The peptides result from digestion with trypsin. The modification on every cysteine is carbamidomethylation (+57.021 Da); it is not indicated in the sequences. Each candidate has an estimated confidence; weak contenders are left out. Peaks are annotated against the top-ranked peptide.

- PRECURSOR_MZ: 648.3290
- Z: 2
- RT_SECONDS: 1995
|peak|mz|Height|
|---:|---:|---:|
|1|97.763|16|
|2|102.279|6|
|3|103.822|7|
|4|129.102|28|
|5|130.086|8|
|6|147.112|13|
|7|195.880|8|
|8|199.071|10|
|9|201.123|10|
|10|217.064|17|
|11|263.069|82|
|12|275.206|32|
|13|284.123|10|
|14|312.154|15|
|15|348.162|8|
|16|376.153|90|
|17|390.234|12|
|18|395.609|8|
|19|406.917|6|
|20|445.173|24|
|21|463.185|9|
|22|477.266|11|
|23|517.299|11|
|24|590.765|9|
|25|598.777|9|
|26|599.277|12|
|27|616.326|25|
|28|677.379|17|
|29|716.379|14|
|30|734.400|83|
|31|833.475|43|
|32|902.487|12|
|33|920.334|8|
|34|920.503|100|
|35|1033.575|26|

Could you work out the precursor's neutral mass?
It is 1294.643 Da, since (m/z − 1.00728) × 2 gives that value.

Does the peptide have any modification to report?
Yes, record oxidation on M1.

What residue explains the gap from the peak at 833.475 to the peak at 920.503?
The residue matching the gap of 87.028 is serine (S), residue mass 87.032.

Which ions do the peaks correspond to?
147.112 [y1], 275.206 [y2], 390.234 [y3], 477.266 [y4], 677.379 [y6], 734.400 [y7], 833.475 [y8], 920.503 [y9], 517.299 [y10^2], 263.069 [b2], 376.153 [b3], 463.185 [b4], 129.102 [y1-H2O], 130.086 [y1-NH3], 902.487 [y9-H2O], 199.071 [b2-CH4SO], 312.154 [b3-CH4SO], 445.173 [b4-H2O], 348.162 [a3], 616.326 [prec-CH4SO^2], 201.123 [LS internal]

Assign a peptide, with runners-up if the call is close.
M[+15.9949]DLSVGSLSDKK [firm, 99%]